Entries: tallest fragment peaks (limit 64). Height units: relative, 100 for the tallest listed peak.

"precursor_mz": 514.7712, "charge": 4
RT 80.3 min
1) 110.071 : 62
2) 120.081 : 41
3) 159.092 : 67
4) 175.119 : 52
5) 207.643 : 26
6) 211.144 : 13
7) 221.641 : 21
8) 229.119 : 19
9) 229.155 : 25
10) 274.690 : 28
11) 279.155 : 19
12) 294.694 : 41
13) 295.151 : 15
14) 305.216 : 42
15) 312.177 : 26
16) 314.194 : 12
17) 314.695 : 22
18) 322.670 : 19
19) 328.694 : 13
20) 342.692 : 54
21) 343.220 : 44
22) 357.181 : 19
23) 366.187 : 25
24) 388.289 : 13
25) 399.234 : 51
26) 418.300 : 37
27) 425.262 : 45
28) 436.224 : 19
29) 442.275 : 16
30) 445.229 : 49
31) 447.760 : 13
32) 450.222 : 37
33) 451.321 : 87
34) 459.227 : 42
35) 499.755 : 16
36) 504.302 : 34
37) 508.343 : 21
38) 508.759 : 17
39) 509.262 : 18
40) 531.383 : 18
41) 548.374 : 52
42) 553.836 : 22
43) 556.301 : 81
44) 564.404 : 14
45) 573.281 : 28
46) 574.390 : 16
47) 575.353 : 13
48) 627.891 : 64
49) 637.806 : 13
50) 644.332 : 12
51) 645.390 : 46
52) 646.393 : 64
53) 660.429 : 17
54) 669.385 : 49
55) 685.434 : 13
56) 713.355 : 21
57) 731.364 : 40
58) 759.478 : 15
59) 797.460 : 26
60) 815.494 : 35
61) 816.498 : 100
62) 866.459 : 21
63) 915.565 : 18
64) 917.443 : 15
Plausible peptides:
1) (+304.21)-HDSSWVEELLMLHR, probability 0.99
PTMs: a TMTpro tag on the N-terminus
Monoisotopic mass: 2055.0532 Da
Error: +1.2 ppm
Matched intensity: 40%
Protein: Ectonucleotide pyrophosphatase/phosphodiesterase family member 1 (ENPP1, P22413)
Protein positions: 873-886
Organism: Homo sapiens
Observed mass: 2055.056 Da
Explained peaks: {"175.119": "y(1)", "312.177": "y(2)", "425.262": "y(3)", "556.301": "y(4)", "669.385": "y(5)", "442.275": "b(1)", "221.641": "b(1)²⁺", "279.155": "b(2)²⁺", "644.332": "b(3)", "322.670": "b(3)²⁺", "731.364": "b(4)", "366.187": "b(4)²⁺", "917.443": "b(5)", "459.227": "b(5)²⁺", "508.759": "b(6)²⁺", "573.281": "b(7)²⁺", "637.806": "b(8)²⁺", "295.151": "y(2)-NH3", "713.355": "b(4)-H2O", "357.181": "b(4)-H2O²⁺", "450.222": "b(5)-H2O²⁺", "499.755": "b(6)-H2O²⁺", "110.071": "immonium H", "159.092": "immonium W", "305.216": "whole tag", "509.262": "b(6)²⁺ isotope"}

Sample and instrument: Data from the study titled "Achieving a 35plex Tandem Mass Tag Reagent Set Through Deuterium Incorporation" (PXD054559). Derived from Homo sapiens. Sample conditions: material: cells. The sample was digested using trypsin. Spectra were acquired by HCD fragmentation.